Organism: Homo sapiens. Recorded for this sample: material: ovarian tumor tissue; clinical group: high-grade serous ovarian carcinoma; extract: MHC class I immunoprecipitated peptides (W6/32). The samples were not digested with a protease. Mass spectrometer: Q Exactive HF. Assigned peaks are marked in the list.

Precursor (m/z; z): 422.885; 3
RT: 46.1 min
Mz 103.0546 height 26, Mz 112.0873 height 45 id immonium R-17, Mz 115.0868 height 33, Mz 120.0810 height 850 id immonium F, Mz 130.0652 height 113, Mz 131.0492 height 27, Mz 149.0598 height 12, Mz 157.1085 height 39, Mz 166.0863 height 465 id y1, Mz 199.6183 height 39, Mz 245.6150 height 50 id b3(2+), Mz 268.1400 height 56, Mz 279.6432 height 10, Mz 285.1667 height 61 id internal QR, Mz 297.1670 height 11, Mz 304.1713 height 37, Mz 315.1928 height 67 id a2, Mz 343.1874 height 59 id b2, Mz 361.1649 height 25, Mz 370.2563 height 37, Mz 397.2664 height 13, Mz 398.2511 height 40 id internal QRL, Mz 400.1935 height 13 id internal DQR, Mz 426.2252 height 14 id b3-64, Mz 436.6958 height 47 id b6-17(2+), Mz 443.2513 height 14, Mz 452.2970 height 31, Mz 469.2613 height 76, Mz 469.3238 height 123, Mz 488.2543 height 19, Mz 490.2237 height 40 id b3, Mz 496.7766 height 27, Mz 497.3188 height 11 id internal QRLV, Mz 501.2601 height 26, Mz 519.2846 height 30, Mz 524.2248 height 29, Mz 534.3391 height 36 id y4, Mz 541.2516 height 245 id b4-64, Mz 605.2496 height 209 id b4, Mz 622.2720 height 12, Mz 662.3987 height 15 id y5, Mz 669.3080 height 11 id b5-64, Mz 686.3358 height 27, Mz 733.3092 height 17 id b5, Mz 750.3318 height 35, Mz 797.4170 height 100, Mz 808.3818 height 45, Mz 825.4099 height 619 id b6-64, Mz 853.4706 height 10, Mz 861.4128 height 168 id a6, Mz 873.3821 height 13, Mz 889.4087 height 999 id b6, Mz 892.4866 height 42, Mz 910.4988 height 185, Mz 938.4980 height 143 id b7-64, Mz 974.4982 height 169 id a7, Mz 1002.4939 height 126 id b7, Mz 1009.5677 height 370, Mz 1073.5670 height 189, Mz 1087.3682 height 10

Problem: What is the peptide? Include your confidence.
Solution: RWM[Oxidation]DQRLVF [confident]

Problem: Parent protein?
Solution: Gamma-aminobutyric acid receptor subunit pi (GABRP, O00591), residues 91 to 99.

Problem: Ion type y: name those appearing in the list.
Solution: y1, y4 and y5.